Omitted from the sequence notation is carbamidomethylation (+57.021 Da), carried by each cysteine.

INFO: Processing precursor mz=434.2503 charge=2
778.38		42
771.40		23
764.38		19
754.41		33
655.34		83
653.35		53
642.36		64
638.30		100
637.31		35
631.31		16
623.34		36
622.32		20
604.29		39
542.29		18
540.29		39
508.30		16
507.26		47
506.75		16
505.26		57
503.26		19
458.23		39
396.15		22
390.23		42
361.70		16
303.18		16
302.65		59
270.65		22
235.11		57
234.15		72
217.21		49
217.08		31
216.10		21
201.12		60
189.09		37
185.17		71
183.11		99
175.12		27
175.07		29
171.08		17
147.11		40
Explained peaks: 147.11 is y1; 655.34 is y5; 638.30 is y5-NH3; 185.17 is a2
Top hit: VLEELHK (40%); or LVEEHLK (20%); or none of these (40%)
More than one peptide fits the precursor and some of the fragments.

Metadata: Taxonomy: Bos taurus. Recorded for this sample: material: testes parenchyma. Proteolysis was carried out with trypsin. Which instrument and fragmentation? Q Exactive and HCD.